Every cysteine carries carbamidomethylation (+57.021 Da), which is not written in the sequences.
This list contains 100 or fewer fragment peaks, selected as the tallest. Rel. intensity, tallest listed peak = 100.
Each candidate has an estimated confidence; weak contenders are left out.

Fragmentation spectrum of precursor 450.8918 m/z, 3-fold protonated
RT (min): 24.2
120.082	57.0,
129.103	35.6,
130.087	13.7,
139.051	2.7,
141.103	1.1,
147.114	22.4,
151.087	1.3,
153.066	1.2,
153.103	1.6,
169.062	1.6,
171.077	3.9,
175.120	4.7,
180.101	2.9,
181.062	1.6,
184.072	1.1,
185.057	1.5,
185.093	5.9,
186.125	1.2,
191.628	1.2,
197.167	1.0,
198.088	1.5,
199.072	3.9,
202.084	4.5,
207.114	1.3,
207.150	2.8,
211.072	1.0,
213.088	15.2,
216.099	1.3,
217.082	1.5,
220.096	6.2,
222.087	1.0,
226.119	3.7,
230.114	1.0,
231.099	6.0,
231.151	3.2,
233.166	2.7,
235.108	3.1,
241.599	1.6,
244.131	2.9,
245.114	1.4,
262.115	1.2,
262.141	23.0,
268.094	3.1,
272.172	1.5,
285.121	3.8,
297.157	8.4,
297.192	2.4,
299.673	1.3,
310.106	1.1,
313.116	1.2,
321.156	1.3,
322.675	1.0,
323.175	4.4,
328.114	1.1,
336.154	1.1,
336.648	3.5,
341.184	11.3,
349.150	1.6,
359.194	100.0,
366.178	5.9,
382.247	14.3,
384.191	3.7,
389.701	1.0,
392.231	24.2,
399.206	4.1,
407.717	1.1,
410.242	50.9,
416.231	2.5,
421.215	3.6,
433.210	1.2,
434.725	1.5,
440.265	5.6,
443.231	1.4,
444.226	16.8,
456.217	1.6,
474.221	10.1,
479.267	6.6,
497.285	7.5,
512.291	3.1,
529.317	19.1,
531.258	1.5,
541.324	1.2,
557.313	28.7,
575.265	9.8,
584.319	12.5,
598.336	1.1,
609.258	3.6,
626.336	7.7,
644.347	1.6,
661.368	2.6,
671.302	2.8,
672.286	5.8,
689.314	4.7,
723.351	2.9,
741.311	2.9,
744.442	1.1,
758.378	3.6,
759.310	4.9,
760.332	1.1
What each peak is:
mz,ion
147.114,y1 +K
262.141,y2 +D
359.194,y3 +P
180.101,y3²⁺
474.221,y4 +D
575.265,y5 +T
689.314,y6 +N
129.103,y1-H2O
130.087,y1-NH3
244.131,y2-H2O
245.114,y2-NH3
341.184,y3-H2O
671.302,y6-H2O
672.286,y6-NH3
336.154,y6-H2O²⁺
336.648,y6-NH3²⁺
169.062,b2-H2O
297.157,b3-H2O
410.242,b4-H2O
557.313,b5-H2O
644.347,b6-H2O
322.675,b6-H2O²⁺
184.072,int(SN-H2O)
185.093,int(DP-CO)
186.125,int(GK)
198.088,int(NT-H2O)
199.072,int(TD-H2O)
202.084,int(SN)
207.114,int(FS-CO)
213.088,int(DP)
216.099,int(NT)
217.082,int(TD)
235.108,int(FS)
328.114,int(DPD)
349.150,int(FSN)
120.082,imm. F
Candidates, best first:
* EGKIFSNTDPDK: near certain
Modified residues: none
Molecular formula: C58H91N15O22
Monoisotopic mass: 1349.6463 Da
Intensity explained: 65%
Bond coverage: 6 of 11
Precursor neutral mass: 1349.654 Da
Order taken from the database: E1-S6

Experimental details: The material is from Homo sapiens. Digestion: trypsin. Fragmentation method: HCD.